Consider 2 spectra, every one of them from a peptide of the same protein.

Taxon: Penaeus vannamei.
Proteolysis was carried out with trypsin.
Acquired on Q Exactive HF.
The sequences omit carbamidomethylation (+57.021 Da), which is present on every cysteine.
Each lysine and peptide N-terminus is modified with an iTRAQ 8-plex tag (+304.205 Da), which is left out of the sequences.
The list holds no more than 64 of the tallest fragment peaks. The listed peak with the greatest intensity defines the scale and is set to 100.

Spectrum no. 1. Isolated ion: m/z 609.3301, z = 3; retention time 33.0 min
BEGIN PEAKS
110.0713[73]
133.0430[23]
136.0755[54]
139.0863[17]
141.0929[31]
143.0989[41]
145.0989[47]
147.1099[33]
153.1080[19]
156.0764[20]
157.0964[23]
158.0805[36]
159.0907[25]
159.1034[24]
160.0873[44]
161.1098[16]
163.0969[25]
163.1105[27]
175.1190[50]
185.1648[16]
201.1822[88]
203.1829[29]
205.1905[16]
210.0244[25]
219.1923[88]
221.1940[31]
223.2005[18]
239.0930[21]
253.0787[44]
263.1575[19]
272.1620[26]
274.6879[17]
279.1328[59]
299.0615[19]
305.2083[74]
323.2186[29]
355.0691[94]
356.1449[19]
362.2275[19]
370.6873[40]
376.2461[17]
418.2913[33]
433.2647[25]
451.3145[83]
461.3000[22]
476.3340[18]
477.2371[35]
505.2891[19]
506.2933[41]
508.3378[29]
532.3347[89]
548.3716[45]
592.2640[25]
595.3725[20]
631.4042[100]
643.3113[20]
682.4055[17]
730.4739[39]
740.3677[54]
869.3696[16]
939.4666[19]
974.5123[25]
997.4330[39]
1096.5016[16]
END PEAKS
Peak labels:
ion	m/z
y1	175.1190
y4	477.2371
y5	592.2640
y7	869.3696
y9	997.4330
y10	1096.5016
b1	362.2275
b2	433.2647
b3	532.3347
b4	631.4042
b5	730.4739
Y immonium	136.0755
whole tag	305.2083
Peptide: GAVVVVGANYDSNTR
Estimated probability: 99%

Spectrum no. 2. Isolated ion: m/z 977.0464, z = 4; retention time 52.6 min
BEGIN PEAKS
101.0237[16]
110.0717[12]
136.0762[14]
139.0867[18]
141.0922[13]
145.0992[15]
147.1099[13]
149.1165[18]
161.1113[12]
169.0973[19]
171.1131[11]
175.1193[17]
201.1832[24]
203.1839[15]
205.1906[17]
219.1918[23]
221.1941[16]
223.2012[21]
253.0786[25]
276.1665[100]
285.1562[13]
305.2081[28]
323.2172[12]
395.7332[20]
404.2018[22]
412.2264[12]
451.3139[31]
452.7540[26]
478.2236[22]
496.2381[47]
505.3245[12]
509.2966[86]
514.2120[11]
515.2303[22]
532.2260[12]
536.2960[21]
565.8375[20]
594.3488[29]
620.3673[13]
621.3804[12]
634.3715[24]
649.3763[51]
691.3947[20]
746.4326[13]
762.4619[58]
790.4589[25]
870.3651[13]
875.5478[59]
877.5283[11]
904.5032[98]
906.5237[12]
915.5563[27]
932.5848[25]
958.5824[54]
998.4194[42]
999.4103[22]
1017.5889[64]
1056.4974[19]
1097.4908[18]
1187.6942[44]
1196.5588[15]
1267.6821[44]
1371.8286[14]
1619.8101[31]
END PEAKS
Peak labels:
ion	m/z
y1	175.1193
y2	276.1665
y4	478.2236
y7	870.3651
y9	998.4194
y10	1097.4908
y11	1196.5588
y16	1619.8101
y22^2	1267.6821
b2	505.3245
b3	634.3715
b4	691.3947
b5	790.4589
b6	904.5032
b7	1017.5889
b9	1187.6942
b11	1371.8286
internal PAISNK	915.5563
Y immonium	136.0762
Peptide: TVEGVNIIGLAPAISNKPGAVVVVGANYDSN[Deamidated]TR
Estimated probability: 98%

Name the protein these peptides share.
Peptidase M28 domain-containing protein (C7M84_012066, A0A423SZU1).

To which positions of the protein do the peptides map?
TVEGVNIIGLAPAISNKPGAVVVVGANYDSNTR (85-117), GAVVVVGANYDSNTR (103-117).

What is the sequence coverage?
Residues covered: 33; residues in the protein: 399; coverage: 8%.